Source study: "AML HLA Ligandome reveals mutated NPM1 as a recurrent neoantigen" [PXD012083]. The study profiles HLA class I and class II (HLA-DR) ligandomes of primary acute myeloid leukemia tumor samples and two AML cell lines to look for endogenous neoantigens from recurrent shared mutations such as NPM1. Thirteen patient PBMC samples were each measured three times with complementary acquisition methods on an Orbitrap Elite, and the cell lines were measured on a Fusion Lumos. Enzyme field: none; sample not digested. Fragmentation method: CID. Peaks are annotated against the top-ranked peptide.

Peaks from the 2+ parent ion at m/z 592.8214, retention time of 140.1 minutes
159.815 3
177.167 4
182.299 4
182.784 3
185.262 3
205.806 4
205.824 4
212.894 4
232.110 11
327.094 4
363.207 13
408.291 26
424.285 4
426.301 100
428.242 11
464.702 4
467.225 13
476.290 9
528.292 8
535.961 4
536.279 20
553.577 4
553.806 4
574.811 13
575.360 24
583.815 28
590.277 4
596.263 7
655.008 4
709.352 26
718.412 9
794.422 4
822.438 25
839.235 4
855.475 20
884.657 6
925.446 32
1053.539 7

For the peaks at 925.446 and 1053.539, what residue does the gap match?
The gap comes to 128.093. The residue that fits is lysine (K), residue mass 128.095.

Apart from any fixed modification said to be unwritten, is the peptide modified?
Yes, the peptide bears acetylation on the N-terminus.

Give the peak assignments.
363.207: y(3), 476.290: y(4), 718.412: y(6), 855.475: y(7), 428.242: y(7)++, 467.225: b(4), 596.263: b(5), 709.352: b(6), 822.438: b(7), 925.446: b(8), 1053.539: b(9), 583.815: p-H2O++, 232.110: int CK

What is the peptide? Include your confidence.
1. (+42.01)-STVHEILCKL (almost certain)